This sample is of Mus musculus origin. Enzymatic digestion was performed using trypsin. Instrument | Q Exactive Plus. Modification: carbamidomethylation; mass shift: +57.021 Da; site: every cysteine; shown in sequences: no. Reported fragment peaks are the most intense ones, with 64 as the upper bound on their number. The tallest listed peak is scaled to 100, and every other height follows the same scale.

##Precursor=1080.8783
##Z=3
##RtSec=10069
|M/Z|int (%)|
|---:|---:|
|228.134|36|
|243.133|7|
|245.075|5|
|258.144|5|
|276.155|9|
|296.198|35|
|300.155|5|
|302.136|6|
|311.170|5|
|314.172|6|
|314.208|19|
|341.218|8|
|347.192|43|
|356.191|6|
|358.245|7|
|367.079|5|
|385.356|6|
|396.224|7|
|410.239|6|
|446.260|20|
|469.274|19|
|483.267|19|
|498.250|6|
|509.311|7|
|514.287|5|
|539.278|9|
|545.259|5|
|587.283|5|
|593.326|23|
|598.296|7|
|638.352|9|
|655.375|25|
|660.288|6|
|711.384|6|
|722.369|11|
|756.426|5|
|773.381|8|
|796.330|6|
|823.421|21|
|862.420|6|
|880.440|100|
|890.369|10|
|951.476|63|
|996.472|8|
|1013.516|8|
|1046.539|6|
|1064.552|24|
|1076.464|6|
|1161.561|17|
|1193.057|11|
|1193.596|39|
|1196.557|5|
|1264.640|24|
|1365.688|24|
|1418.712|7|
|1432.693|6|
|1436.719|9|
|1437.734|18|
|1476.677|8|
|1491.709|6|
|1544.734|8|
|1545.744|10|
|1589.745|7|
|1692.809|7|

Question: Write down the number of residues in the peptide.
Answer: A total of 30 residues.

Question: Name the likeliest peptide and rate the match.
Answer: LNLQSVTEQSSLEDFLATAELAGTEFVAEK
Match confidence: near certain, 99%

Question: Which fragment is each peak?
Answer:
- y2+, 276.155
- y3+, 347.192
- y4+, 446.260
- y5+, 593.326
- y6+, 722.369
- y7+, 823.421
- y8+, 880.440
- y9+, 951.476
- y10+, 1064.552
- y11+, 1193.596
- y12+, 1264.640
- y13+, 1365.688
- y14+, 1436.719
- b2+, 228.134
- b3+, 341.218
- b4+, 469.274
- b6+, 655.375
- b7+, 756.426
- b9+, 1013.516
- b14+, 1544.734
- y2-H2O+, 258.144
- y8-H2O+, 862.420
- y10-H2O+, 1046.539
- y14-H2O+, 1418.712
- b5-NH3+, 539.278
- b6-NH3+, 638.352
- int(LE), 243.133
- int(ED), 245.075
- int(VAE), 300.155
- int(TAE), 302.136
- int(AEL), 314.172
- int(NLQ), 356.191
- b14+ isotope, 1545.744

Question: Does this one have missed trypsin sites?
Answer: The peptide contains none.